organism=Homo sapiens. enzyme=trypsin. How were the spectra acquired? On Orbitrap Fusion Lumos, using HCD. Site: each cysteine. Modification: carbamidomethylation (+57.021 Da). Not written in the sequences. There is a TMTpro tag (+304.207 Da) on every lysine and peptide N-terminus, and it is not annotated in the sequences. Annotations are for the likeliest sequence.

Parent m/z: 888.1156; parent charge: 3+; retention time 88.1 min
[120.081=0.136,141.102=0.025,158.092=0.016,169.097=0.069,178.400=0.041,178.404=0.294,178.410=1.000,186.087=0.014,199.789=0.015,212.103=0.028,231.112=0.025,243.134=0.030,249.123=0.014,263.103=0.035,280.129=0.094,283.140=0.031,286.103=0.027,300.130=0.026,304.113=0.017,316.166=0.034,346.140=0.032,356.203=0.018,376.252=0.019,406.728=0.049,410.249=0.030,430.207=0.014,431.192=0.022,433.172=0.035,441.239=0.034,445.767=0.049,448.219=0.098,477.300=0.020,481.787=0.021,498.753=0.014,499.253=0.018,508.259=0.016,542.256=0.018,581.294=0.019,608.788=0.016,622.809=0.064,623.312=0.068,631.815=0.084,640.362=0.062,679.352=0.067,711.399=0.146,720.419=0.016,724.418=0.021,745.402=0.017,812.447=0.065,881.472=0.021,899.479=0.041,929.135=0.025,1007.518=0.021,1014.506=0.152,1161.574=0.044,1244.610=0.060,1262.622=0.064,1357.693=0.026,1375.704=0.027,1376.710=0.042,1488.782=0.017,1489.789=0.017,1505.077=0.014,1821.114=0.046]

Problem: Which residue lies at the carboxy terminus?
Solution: Asparagine (N).

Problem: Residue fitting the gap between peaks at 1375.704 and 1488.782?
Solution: Gap: 113.078 | Match: leucine or isoleucine (L/I) | Residue mass: 113.084

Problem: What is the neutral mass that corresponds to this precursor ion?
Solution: From (m/z − 1.00728) × 3 we get 2661.325 Da.

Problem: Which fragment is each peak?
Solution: 280.129 [y2 +FN], 448.219 [y4 +PA], 376.252 [b1 +A], 477.300 [b2 +T], 640.362 [b3 +Y], 711.399 [b4 +A], 812.447 [b5 +T], 899.479 [b6 +S], 1014.506 [b7 +D], 1161.574 [b8 +F], 1262.622 [b9 +T], 1375.704 [b10 +L], 1488.782 [b11 +L], 263.103 [y2-NH3], 430.207 [y4-H2O], 431.192 [y4-NH3], 881.472 [b6-H2O], 1244.610 [b9-H2O], 1357.693 [b10-H2O], 283.140 [internal ANP], 286.103 [internal TSD-H2O], 300.130 [internal NNA], 304.113 [internal TSD], 316.166 [internal PAF], 120.081 [F immonium], 1376.710 [b10 M+1], 1489.789 [b11 M+1]

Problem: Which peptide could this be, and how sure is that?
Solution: ATYATSDFTLLELNNAANPAFN
Reliability: secure, 99%

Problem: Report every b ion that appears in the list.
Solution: b1, b2, b3, b4, b5, b6, b7, b8, b9, b10 and b11.

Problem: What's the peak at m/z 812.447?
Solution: The annotation at m/z 812.447 is b5, which stands for the first 5 residues (ATYAT), charge 1+.